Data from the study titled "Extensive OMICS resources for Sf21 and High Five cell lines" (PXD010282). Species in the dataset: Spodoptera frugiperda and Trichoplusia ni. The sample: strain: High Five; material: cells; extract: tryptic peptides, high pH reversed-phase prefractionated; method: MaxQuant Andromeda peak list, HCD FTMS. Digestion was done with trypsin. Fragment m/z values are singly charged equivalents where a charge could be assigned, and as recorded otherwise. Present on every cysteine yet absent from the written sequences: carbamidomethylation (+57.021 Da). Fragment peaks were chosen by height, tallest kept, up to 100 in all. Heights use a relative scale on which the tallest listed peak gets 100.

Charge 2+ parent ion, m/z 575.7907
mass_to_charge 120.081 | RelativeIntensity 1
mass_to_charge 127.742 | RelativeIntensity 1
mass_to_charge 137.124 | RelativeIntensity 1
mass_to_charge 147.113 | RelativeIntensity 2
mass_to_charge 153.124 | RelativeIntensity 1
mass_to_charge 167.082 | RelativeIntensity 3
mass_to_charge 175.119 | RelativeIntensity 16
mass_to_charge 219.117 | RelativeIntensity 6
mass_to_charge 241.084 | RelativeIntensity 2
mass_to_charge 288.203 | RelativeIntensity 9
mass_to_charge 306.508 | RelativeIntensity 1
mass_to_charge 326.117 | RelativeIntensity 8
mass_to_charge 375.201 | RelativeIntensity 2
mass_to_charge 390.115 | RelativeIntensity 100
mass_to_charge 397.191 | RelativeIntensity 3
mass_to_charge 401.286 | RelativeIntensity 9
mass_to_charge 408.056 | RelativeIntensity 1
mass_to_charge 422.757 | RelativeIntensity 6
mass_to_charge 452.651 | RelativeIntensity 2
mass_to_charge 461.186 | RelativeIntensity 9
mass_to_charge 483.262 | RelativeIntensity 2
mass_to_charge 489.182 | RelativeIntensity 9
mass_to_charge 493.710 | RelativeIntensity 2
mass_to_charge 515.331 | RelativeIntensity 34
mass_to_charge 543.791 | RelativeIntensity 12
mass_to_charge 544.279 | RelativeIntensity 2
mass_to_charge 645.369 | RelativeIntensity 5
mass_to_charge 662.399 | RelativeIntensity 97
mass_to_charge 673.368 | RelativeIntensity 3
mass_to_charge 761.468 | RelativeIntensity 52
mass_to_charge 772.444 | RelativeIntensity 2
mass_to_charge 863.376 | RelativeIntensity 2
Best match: [Gln->pyro-Glu]-QMM[Oxidation]VFNLIR
Confidence in the match: likely, 80%
Competing matches: [Gln->pyro-Glu]-QM[Oxidation]MVFNLIR (long shot, 20%)
Annotation (top candidate): y1 175.119 | y2 288.203 | y3 401.286 | y4 515.331 | y5 662.399 | y6 761.468 | b3 390.115 | b4 489.182 | b7 863.376 | y5-17 645.369 | b3-64 326.117 | a4 461.186 | precursor-64^2 543.791 | internal FNL 375.201 | Imm-F 120.081